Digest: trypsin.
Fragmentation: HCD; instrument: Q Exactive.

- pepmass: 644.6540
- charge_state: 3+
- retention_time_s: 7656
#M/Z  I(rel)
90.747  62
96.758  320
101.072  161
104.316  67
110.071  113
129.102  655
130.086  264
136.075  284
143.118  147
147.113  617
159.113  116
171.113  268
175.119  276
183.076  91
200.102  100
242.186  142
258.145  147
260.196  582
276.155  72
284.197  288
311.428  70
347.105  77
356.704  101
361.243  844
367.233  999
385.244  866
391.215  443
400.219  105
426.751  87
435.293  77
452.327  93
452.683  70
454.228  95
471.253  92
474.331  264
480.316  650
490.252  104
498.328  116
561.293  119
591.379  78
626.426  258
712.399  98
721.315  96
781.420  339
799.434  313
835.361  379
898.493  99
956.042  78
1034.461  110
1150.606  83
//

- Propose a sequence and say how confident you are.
  KLDNLQSVAQNC[+57.0215]ADVEK - 0.99

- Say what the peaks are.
  y_1 +K 147.11 | y_2 +E 276.16 | y_4 +DV 490.25 | y_5 +A 561.29 | y_6 +C[+57.0215] 721.32 | y_7 +N 835.36 | y_9 +AQ 1034.46 | b_2 +KL 242.19 | b_4 +DN 471.25 | b_6 +LQ 712.40 | b_6²⁺ 356.70 | b_7 +S 799.43 | b_7²⁺ 400.22 | b_8 +V 898.49 | y_1-H2O 129.10 | y_1-NH3 130.09 | y_2-H2O 258.15 | b_4-NH3 454.23 | b_7-H2O 781.42 | b_7-H2O²⁺ 391.22 | int. C[+57.0215]AD 347.11 | immonium Q 101.07

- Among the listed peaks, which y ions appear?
  y1, y2, y4, y5, y6, y7 and y9.

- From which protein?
  Ketoreductase domain-containing protein (TRIADDRAFT_50287, B3RXK8, Trichoplax adhaerens), residues 39 to 55.

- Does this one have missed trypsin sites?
  The count is 1, after K1.

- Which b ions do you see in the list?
  b2, b4, b6, b7 and b8.